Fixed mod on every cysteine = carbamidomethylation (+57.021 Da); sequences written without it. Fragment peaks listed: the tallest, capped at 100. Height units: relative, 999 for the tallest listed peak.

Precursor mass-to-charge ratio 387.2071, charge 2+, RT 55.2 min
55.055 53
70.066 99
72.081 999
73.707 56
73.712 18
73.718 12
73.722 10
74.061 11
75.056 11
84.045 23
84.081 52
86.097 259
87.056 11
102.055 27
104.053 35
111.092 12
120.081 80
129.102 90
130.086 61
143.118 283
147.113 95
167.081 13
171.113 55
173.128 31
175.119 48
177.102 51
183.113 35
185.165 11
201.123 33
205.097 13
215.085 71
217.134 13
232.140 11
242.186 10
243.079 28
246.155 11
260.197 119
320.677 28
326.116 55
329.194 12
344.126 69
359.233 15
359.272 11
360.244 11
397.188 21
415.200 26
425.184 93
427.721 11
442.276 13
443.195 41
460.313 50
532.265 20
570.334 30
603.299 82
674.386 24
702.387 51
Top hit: GIANWGR
Confidence: 0.95
Molecular formula: C34H52N12O9
Calculated monoisotopic mass: 772.3980 Da
Matched intensity: 22%
Protein: Cytochrome b-c1 complex subunit 8 (NEMVEDRAFT_v1g236959, A7S636)
Residues: 34-40
Species: Nematostella vectensis
Measured neutral mass: 772.400 Da
Order not fixed by the main ion series: G1-I2, N4-W5
Ion assignments:
175.12	y1
232.14	y2
532.27	y4
603.30	y5
171.11	b2
143.12	a2
86.10	immonium L/I
87.06	immonium N

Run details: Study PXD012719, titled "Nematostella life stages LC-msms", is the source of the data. This sample is of Nematostella vectensis origin. The enzyme used for digestion was trypsin. Acquisition details: instrument Q Exactive, fragmentation HCD.